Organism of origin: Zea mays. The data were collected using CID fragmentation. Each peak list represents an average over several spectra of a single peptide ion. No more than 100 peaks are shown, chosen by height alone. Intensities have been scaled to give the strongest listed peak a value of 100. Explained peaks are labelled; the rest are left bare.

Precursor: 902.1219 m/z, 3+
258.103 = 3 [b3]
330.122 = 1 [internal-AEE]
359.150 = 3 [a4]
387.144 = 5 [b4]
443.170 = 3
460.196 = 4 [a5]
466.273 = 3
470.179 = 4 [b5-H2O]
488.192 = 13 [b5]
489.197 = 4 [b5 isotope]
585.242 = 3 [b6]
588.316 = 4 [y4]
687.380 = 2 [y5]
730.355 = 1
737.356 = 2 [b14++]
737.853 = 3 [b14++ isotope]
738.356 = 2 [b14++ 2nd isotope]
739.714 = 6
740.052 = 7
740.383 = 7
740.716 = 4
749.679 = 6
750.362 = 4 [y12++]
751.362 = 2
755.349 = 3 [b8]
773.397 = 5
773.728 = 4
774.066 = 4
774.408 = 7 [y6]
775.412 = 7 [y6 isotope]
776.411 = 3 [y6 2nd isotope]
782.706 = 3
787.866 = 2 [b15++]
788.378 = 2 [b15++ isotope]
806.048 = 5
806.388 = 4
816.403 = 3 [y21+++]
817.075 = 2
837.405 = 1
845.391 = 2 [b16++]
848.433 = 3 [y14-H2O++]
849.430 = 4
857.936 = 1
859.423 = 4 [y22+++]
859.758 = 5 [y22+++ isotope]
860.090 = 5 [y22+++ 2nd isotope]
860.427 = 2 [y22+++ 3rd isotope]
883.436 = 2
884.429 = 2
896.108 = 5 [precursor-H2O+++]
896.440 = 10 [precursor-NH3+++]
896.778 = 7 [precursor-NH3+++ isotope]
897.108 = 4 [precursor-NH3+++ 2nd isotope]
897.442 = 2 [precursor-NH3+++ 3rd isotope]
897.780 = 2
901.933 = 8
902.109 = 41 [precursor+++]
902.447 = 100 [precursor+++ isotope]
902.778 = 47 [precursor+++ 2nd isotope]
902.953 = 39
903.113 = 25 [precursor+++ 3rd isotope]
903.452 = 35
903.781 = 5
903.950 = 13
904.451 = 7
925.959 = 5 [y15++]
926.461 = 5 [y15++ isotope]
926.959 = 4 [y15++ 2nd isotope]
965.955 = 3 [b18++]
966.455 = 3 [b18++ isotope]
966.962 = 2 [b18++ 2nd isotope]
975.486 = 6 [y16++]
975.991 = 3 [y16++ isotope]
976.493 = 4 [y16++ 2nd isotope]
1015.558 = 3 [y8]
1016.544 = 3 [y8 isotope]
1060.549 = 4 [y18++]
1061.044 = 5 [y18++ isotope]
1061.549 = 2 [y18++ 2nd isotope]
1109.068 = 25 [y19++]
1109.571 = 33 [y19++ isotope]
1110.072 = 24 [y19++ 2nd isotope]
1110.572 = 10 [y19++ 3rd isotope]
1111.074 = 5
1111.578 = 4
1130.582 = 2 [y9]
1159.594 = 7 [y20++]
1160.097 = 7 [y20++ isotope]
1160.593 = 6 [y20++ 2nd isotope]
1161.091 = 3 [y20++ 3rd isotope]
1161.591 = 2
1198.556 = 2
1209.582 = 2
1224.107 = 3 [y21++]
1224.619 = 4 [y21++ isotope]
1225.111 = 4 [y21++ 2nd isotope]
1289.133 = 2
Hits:
1) GAEETPGLVHLTHMTDLQSVYHLR [99%]
PTMs: none
Elemental formula: C118H186N34O37S
Calculated monoisotopic mass: 2703.3439 Da
Explained intensity: 72%
Bonds covered: 14 of 23
Residues whose order the peaks leave open: G1-A2, G7-L8, H10-T12, H13-M14, L17-Q18, Y21-R24